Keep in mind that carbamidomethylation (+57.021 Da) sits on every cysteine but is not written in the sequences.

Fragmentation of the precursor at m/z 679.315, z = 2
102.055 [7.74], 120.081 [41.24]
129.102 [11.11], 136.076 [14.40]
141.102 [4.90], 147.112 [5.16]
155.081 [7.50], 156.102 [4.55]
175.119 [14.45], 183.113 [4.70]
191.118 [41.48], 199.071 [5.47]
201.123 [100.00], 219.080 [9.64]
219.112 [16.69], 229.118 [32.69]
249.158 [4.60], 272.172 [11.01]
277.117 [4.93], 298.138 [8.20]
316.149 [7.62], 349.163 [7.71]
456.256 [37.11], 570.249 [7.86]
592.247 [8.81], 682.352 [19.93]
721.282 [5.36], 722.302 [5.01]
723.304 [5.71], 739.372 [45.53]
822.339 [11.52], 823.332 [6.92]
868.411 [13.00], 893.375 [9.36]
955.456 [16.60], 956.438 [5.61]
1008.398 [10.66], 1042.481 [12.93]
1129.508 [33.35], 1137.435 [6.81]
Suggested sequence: DISSSEGPEPSPR (near certain, 99%)
Modified residues: none
Formula: C55H88N16O24
Theoretical neutral mass: 1356.6157 Da
Matched intensity: 59%
Bonds covered: 9 of 12
Observed mass: 1356.615 Da
Residues whose order the peaks leave open: D1-I2, P8-E9, P10-S11
Explained peaks: 175.119 y_1+, 272.172 y_2+, 456.256 y_4+, 682.352 y_6+, 739.372 y_7+, 868.411 y_8+, 955.456 y_9+, 1042.481 y_10+, 1129.508 y_11+, 229.118 b_2+, 316.149 b_3+, 298.138 b_3-H2O+, 201.123 a_2+, 155.081 internal GP, 102.055 immonium E

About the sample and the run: Source species: Homo sapiens. Conditions of this sample: run type: fraction series; material: post-mortem brain tissue; clinical group: dementia; fraction: ERLIC fraction 14. The spectra were recorded with HCD fragmentation.